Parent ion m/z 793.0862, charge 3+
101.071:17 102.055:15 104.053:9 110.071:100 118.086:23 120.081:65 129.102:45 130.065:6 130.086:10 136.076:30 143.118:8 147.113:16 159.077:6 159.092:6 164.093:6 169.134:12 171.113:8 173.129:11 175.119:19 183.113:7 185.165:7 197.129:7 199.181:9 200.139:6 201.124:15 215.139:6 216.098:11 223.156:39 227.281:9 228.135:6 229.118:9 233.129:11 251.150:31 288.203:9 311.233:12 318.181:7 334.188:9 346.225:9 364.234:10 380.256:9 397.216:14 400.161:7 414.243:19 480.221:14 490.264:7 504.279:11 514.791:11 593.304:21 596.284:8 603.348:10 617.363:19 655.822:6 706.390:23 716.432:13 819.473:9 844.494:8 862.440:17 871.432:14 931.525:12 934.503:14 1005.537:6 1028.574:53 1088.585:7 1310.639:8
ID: (+43.01)-EVAHIIIDATNEPSQVISEIR
ID confidence: long shot, 30%
Could also be: none close
Measured neutral mass: 2376.237 Da
Peaks accounted for: {"imm Q": 101.071, "imm E": 102.055, "imm H": 110.071, "y1": 175.119, "y2": 288.203, "int. HII": 364.234, "b4": 480.221, "y4": 504.279, "y9++": 514.791, "b5": 593.304, "y5": 617.363, "b6": 706.390, "y6": 716.432, "b7": 819.473, "y7": 844.494, "y8": 931.525, "b8": 934.503, "b9": 1005.537, "y9": 1028.574}

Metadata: Proteins were cut into peptides with trypsin. Ions fragmented via HCD.